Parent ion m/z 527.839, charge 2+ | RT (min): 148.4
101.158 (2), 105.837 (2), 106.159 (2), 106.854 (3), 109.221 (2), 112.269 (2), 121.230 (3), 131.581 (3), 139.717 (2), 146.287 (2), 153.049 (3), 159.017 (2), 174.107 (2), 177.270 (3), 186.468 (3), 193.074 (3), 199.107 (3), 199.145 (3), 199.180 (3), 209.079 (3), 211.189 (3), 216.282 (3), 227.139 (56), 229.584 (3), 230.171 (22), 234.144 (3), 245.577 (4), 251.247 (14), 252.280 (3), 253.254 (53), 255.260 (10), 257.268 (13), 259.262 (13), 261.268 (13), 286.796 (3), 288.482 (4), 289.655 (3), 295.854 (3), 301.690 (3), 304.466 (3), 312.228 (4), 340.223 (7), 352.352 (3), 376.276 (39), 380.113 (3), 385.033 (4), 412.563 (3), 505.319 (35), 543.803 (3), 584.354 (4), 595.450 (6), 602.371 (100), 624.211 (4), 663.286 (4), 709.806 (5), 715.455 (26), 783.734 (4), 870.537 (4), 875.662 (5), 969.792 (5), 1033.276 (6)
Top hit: [+42.0106]-ALILPEK[+229.1629] (good)
Elemental formula: C47[13C]4H88N9[15N]O13
Calculated monoisotopic mass: 1053.6637 Da
Intensity explained: 52%
Cleavages seen: 5 of 6
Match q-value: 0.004
Neutral mass: 1053.663 Da
Residues the ladder does not order: A1-L2
Fragment ions:
101.158 2 ?
105.837 2 ?
106.159 2 ?
106.854 3 ?
109.221 2 ?
112.269 2 ?
121.230 3 ?
131.581 3 ?
139.717 2 ?
146.287 2 ?
153.049 3 ?
159.017 2 ?
174.107 2 ?
177.270 3 ?
186.468 3 ?
193.074 3 ?
199.107 3 ?
199.145 3 a2
199.180 3 ?
209.079 3 ?
211.189 3 ?
216.282 3 ?
227.139 56 b2
229.584 3 ?
230.171 22 cleaved tag
234.144 3 ?
245.577 4 ?
251.247 14 ?
252.280 3 ?
253.254 53 ?
255.260 10 ?
257.268 13 ?
259.262 13 ?
261.268 13 ?
286.796 3 ?
288.482 4 ?
289.655 3 ?
295.854 3 ?
301.690 3 ?
304.466 3 ?
312.228 4 a3
340.223 7 b3
352.352 3 ?
376.276 39 y1
380.113 3 ?
385.033 4 ?
412.563 3 ?
505.319 35 y2
543.803 3 ?
584.354 4 ?
595.450 6 ?
602.371 100 y3
624.211 4 ?
663.286 4 ?
709.806 5 ?
715.455 26 y4
783.734 4 ?
870.537 4 ?
875.662 5 ?
969.792 5 ?
1033.276 6 ?

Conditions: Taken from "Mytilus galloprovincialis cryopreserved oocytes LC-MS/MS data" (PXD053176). Species of origin: Mytilus galloprovincialis. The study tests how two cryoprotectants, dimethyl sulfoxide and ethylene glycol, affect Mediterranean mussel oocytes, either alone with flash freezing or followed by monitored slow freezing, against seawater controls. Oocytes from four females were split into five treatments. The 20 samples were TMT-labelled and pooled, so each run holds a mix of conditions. Conditions of this sample: material: oocytes; multiplexed conditions: seawater control, DMSO 1.5 M, ethylene glycol 1.5 M, each cryoprotectant with flash freezing or monitored slow freezing; fraction: 4. Enzymatic digestion was performed using trypsin. The instrument used was LTQ Orbitrap Elite.